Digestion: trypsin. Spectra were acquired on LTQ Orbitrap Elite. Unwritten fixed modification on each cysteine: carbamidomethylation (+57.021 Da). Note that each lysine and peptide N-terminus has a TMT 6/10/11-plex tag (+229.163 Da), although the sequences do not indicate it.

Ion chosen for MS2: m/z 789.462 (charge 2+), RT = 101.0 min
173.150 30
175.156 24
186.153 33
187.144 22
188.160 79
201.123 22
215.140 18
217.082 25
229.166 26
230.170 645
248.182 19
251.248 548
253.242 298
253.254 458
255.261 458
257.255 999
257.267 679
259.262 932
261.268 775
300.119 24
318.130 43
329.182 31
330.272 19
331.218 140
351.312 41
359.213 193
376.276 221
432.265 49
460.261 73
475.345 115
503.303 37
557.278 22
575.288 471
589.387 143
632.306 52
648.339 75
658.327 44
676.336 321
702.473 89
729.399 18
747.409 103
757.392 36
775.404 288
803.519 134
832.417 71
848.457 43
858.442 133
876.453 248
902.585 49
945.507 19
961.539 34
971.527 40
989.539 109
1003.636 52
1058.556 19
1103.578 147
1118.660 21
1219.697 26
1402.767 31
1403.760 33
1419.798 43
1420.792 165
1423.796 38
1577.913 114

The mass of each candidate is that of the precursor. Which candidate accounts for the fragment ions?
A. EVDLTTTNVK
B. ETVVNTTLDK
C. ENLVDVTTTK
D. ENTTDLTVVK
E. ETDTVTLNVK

Candidate E: ETDTVTLNVK.

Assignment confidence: 0.99
Annotated peaks:
- y1, 376.276
- y2, 475.345
- y3, 589.387
- y4, 702.473
- y5, 803.519
- y6, 902.585
- y7, 1003.636
- y8, 1118.660
- b1, 359.213
- b2, 460.261
- b3, 575.288
- b4, 676.336
- b5, 775.404
- b6, 876.453
- b7, 989.539
- b8, 1103.578
- b3-18, 557.278
- b4-18, 658.327
- b5-18, 757.392
- b6-18, 858.442
- b7-18, 971.527
- a1, 331.218
- a2, 432.265
- a4, 648.339
- a5, 747.409
- a6, 848.457
- a7, 961.539
- prec, 1577.913
- internal TDT-18, 300.119
- internal TDT, 318.130
- internal TLN, 329.182
- cleaved tag, 230.170